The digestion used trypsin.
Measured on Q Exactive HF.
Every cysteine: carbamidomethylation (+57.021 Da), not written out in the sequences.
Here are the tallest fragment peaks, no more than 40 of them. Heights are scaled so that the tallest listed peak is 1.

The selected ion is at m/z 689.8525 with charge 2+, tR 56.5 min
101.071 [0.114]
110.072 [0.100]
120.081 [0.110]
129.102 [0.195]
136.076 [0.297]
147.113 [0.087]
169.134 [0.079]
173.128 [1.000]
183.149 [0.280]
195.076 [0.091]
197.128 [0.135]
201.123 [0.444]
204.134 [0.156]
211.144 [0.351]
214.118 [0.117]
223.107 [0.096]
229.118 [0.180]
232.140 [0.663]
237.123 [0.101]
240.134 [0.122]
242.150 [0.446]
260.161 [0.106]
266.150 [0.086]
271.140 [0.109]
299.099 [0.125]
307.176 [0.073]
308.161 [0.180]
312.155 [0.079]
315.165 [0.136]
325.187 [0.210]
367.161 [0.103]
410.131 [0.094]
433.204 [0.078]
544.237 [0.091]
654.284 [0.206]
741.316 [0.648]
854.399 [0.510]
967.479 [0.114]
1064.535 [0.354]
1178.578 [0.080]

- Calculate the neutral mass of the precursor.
  That works out to 1377.690 Da: (m/z − 1.00728) × 2.

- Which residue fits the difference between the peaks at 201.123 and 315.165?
  Delta = 114.042; match: asparagine (N) (residue mass 114.043).

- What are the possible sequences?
  TVNPLISGSYDGR
Estimated confidence: high

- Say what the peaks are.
  232.140  y2
654.284  y6
741.316  y7
854.399  y8
967.479  y9
1064.535  y10
1178.578  y11
201.123  b2
315.165  b3
173.128  a2
183.149  int(PL-CO)
211.144  int(PL)
214.118  int(VN)
325.187  int(NPL)
136.076  immonium Y

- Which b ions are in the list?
  b2 and b3.

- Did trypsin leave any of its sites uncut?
  The peptide contains none.

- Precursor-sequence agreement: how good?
  Since the calculated m/z is 689.8517, the error works out to +1.2 ppm.

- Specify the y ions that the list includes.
  y2, y6, y7, y8, y9, y10 and y11.